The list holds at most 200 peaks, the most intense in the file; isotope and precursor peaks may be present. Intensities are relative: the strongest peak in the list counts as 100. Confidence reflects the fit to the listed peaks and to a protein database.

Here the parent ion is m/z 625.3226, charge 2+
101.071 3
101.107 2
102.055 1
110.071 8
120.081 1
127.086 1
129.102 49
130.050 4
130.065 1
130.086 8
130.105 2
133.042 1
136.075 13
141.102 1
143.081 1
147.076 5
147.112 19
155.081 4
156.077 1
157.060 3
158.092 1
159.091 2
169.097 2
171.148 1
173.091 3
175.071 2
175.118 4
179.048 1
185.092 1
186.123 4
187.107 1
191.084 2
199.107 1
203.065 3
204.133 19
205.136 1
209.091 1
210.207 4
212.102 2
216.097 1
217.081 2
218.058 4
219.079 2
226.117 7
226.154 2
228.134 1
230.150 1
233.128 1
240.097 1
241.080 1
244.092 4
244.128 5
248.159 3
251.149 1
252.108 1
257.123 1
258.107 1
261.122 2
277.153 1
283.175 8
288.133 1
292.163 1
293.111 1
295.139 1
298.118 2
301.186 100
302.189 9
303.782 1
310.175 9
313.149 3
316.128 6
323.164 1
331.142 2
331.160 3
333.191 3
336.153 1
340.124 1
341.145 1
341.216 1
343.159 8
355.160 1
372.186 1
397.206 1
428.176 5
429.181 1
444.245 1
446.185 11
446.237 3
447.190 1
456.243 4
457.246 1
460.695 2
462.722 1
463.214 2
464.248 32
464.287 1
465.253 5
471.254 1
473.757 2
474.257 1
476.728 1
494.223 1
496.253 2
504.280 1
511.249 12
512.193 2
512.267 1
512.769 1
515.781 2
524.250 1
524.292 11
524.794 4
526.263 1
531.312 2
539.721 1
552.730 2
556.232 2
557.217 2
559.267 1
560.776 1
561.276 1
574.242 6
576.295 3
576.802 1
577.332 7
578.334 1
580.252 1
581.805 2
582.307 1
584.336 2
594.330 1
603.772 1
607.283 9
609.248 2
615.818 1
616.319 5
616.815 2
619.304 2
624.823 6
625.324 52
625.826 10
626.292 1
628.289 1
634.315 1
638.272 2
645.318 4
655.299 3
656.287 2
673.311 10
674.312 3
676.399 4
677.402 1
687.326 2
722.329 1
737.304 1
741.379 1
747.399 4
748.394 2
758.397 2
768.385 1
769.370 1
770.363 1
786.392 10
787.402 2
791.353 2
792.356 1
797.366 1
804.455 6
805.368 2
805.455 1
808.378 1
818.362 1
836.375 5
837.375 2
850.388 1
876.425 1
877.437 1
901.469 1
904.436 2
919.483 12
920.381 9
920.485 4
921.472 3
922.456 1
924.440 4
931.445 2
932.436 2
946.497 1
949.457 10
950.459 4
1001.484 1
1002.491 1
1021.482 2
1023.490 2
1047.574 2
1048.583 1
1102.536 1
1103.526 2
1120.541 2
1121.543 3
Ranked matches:
1. SDKDQVIYPGK, 0.99
Molecular formula: C55H88N14O19
Calculated monoisotopic mass: 1248.6350 Da
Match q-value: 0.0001
From protein: Alanine--glyoxylate aminotransferase (LOC116301113, A0A6P8IH56)
Neutral mass: 1248.631 Da
Fragment ions: imm. Q 101.07, imm. K 101.11, internal-PG-CO 127.09, y1-H2O 129.10, y1-NH3 130.09, imm. Y 136.08, y1 147.11, internal-PG 155.08, a2 175.07, y2-H2O 186.12, y2-NH3 187.11, b2 203.07, y2 204.13, y2 M+1 205.14, internal-DQ-CO 216.10, internal-QV 228.13, internal-YP-CO 233.13, internal-DQ 244.09, internal-DK 244.13, internal-YP 261.12, internal-IY 277.15, y3-H2O 283.18, y3 301.19, y3 M+1 302.19, b3-H2O 313.15, b3 331.16, internal-QVI 341.22, internal-DQV 343.16, internal-KDQ 372.19, b4-H2O 428.18, b4-H2O M+1 429.18, b4 446.19, y4-H2O 446.24, b4 M+1 447.19, internal-DQVI 456.24, internal-DQVI M+1 457.25, y4 464.25, y4 M+1 465.25, internal-KDQV 471.25, internal-QVIY 504.28, y9-NH3^2 515.78, y9^2 524.29, y9^2 M+1 524.79, b5-H2O 556.23, b5-NH3 557.22, b5 574.24, y5 577.33, y5 M+1 578.33, y10^2 581.81, y10^2 M+1 582.31, p-H2O^2 616.32, p-H2O^2 M+1 616.82, p^2 625.32, p^2 M+1 625.83, a6 645.32, b6-H2O 655.30, b6-NH3 656.29, b6 673.31, b6 M+1 674.31, y6 676.40, y6 M+1 677.40, a7 758.40, b7-H2O 768.39, b7-NH3 769.37, b7 786.39, b7 M+1 787.40, y7 804.46, y7 M+1 805.46, y8-H2O 901.47, y8 919.48, y8 M+1 920.49, b8-H2O 931.45, b8-NH3 932.44, b8 949.46, b8 M+1 950.46, y9 1047.57, y9 M+1 1048.58, b10 1103.53

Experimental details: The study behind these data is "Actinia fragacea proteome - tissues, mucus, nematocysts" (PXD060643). Source species: Actinia fragacea. Experimental condition: extract: SDT buffer protein extract, trypsin digest. Digested with trypsin. How were the spectra acquired? On Q Exactive HF, using HCD.